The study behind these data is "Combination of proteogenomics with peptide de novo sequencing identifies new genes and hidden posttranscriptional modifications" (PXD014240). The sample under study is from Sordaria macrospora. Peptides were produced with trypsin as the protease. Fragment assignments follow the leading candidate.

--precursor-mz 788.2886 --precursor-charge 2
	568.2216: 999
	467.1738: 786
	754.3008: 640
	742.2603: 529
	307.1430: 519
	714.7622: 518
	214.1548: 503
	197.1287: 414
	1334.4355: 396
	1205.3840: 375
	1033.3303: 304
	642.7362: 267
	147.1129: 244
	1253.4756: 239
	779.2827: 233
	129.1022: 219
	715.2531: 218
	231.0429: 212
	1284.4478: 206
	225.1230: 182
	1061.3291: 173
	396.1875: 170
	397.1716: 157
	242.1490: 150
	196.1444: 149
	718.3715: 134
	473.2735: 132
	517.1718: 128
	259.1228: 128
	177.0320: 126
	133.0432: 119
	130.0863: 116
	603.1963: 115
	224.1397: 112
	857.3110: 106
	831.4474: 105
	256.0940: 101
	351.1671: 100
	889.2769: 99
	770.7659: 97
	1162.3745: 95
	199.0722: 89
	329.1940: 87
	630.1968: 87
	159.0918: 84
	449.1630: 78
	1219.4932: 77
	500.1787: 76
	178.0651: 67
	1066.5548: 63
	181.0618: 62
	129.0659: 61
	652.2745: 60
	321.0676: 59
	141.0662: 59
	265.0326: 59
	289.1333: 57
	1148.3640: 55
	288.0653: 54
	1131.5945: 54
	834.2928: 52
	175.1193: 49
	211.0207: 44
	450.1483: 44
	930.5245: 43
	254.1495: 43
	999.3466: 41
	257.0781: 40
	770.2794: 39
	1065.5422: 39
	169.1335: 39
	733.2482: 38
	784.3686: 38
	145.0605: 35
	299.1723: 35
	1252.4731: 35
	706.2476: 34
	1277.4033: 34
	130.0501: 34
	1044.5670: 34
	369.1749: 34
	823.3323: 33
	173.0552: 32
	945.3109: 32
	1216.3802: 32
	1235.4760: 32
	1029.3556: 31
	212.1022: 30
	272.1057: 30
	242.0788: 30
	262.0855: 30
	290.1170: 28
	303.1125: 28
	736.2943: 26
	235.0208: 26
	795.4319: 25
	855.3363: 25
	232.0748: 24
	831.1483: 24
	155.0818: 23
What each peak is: 147.1129 is y_1, 307.1430 is y_2, 467.1738 is y_3, 568.2216 is y_4, 754.3008 is y_5, 1162.3745 is y_6, 1277.4033 is y_7, 1334.4355 is y_8, 242.1490 is b_2, 299.1723 is b_3, 129.1022 is y_1-H2O, 130.0863 is y_1-NH3, 289.1333 is y_2-H2O, 290.1170 is y_2-NH3, 449.1630 is y_3-H2O, 450.1483 is y_3-NH3, 736.2943 is y_5-H2O, 630.1968 is y_7-H2O 2+, 715.2531 is y_9-H2O 2+, 224.1397 is b_2-H2O, 225.1230 is b_2-NH3, 396.1875 is b_4-H2O, 397.1716 is b_4-NH3, 214.1548 is a_2, 779.2827 is precursor-H2O 2+, 145.0605 is int GD-CO, 173.0552 is int GD, 262.0855 is int TC[+57.0215], 321.0676 is int C[+57.0215]C[+57.0215], 133.0432 is imm. C(cam), 159.0918 is imm. W
Peptide: QLGDC[+305.0682]WTC[+57.0215]C[+57.0215]K
Chance of being right: 90%
Calculated monoisotopic mass: 1574.5622 Da | Error: +0.3 ppm | Cleavages seen: 8 of 9 | Species: Sordaria macrospora | Measured neutral mass: 1574.563 Da | Order not fixed by the main ion series: Q1-L2